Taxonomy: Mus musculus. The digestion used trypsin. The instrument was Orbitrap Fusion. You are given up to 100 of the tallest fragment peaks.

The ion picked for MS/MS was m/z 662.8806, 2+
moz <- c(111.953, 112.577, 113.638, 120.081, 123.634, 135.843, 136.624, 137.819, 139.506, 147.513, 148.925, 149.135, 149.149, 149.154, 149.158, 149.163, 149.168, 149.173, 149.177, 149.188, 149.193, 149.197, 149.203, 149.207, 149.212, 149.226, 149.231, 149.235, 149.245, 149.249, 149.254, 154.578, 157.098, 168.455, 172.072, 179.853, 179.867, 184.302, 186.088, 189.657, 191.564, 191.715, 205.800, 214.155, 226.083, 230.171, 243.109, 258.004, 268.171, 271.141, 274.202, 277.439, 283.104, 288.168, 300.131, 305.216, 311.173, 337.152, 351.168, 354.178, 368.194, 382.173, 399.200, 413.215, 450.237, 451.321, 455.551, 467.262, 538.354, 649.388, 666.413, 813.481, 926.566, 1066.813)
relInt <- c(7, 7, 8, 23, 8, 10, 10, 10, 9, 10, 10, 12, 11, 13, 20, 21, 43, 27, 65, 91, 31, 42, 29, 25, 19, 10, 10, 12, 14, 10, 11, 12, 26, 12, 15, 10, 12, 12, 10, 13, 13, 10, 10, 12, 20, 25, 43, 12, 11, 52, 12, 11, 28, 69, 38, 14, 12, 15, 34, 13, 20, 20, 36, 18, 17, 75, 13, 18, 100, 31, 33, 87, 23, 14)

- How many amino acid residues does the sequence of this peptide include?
  Number of residues: 9.

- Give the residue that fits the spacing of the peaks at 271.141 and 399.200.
  Peak-to-peak difference 128.059; matches glutamine (Q), residue mass 128.059.

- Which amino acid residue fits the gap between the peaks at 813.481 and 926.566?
  Gap 113.085: leucine or isoleucine (L/I), residue mass 113.084.

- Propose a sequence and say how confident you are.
  VGNQIFQSK[TMTpro] 99%

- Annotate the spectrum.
  imm F	120.081
b(2)	157.098
b(3)	271.141
internal GNQ	300.131
whole tag	305.216
b(4)-17	382.173
b(4)	399.200
internal GNQI	413.215
y(1)	451.321
y(2)	538.354
y(3)-17	649.388
y(3)	666.413
y(4)	813.481
y(5)	926.566

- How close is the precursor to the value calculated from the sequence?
  We calculate m/z 662.8808, so the error is -0.4 ppm.

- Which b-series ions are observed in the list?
  b2, b3 and b4.

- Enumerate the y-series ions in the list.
  y1, y2, y3, y4 and y5.